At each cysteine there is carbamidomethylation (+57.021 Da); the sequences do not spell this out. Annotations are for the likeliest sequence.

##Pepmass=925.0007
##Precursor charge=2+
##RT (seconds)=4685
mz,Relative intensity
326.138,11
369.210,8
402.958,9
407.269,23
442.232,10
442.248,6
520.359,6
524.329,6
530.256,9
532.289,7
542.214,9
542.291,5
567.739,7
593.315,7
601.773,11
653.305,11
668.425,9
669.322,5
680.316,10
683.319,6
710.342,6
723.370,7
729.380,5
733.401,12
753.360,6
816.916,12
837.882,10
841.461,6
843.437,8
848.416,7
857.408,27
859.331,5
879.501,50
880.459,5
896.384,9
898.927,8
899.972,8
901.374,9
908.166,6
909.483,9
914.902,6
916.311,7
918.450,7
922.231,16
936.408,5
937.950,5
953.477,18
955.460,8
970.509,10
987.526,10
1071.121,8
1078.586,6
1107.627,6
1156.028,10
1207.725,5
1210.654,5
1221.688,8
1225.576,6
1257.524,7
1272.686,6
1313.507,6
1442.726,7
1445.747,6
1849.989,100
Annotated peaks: 407.269 (y(3)), 520.359 (y(4)), 879.501 (y(7)), 857.408 (b(8)), 970.509 (b(9)), 1442.726 (b(13)), 1445.747 (y(12)-NH3), 723.370 (y(12)-NH3 2+), 369.210 (b(4)-H2O), 953.477 (b(9)-NH3), 733.401 (internal PDFLFI)
Likeliest peptide: TVVSNQNNLPDFLFIK
How sure: probable
Molecular formula: C85H133N21O25
Explained intensity: 26%
Bond coverage: 4 of 15
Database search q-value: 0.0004
From protein: Two component transcriptional regulator, LytTR family (SAMN05444388_10696, A0A1M7CAH9)
Protein positions: 120-135
Taxon: Flavobacterium johnsoniae
Order taken from the database: T1-N8, P10-F12, F14-K16

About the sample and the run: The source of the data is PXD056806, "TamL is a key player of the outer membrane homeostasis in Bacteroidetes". Species of origin: Flavobacterium johnsoniae. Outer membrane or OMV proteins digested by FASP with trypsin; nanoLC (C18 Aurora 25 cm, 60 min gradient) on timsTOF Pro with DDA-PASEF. Experimental condition: medium: CYE medium. The protease here was trypsin. Instrument for these spectra: timsTOF Pro.